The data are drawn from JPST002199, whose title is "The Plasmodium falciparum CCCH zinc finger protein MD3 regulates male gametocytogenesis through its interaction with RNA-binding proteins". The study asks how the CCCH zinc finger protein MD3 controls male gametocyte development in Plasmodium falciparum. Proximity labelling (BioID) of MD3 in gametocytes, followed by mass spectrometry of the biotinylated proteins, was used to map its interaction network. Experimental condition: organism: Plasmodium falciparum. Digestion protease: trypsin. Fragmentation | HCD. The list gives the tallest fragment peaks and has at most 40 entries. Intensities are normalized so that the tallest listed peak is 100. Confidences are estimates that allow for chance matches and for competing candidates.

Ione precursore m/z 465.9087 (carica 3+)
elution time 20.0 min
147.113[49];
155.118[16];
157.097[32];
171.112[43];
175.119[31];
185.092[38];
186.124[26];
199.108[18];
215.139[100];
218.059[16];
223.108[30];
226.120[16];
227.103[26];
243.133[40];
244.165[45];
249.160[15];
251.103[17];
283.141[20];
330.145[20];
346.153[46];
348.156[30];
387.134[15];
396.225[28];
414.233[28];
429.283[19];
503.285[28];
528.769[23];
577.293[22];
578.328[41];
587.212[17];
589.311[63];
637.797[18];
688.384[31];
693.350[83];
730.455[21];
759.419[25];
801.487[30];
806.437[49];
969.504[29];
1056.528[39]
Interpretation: IEPSYIDSTSKR, probability 99%
Mods: none | Molecular formula: C60H98N16O22 | Calculated monoisotopic mass: 1394.7042 Da | Precursor mass error: +0.1 ppm | Intensity explained: 39% | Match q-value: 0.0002 | Stretches of unproven order: I1-E2, S8-K11
Marked peaks: 175.119 y1, 215.139 a2, 243.133 b2, 330.145 internal PSY-H2O, 348.156 internal PSY, 528.769 y9++, 577.293 y10++, 578.328 y5, 693.350 y6, 806.437 y7, 969.504 y8, 1056.528 y9
Looks chimeric with: AVGDKLPEC(+57.02)EAVC(+57.02)GKPK/4 at m/z 465.24, with 147.113 y1, 171.112 b2, 244.165 y2, 429.283 y4, 589.311 y5, 688.384 y6, 759.419 y7